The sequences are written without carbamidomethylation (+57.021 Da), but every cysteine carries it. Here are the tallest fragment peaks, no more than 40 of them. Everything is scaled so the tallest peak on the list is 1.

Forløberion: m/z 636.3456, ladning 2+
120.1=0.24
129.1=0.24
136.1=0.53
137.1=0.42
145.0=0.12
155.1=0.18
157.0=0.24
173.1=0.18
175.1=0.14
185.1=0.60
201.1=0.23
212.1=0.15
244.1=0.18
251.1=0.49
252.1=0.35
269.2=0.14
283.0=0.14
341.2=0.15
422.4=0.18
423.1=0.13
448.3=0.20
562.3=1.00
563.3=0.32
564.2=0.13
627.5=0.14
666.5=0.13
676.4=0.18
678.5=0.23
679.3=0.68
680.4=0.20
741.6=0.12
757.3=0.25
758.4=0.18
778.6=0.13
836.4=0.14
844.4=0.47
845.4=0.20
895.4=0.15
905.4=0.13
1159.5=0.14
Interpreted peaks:
  562.3 y6
  185.1 b2
  251.1 y3-H2O
  844.4 y9
  563.3 y6 M+1
  157.0 a2
  448.3 y5-NH3
  845.4 y9 M+1
  155.1 y1
  676.4 y7
  212.1 y2
  269.2 y3
  627.5 p-H2O++
Top candidate: IAENPANPPVGGK(+8)
Confidence: 99%
Modified residues: a heavy SILAC label on K13
Precursor error: +0.4 ppm
Share of listed intensity explained: 42%
Neutral mass: 1270.677 Da
Stretches of unproven order: I1-A2, E3-N4, P5-A6, P8-V10

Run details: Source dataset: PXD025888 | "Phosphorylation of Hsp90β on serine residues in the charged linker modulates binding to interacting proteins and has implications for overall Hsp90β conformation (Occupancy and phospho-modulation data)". The sample analysed here came from Homo sapiens. Run on Orbitrap Fusion. Expect fragment mass errors of up to 0.5 m/z.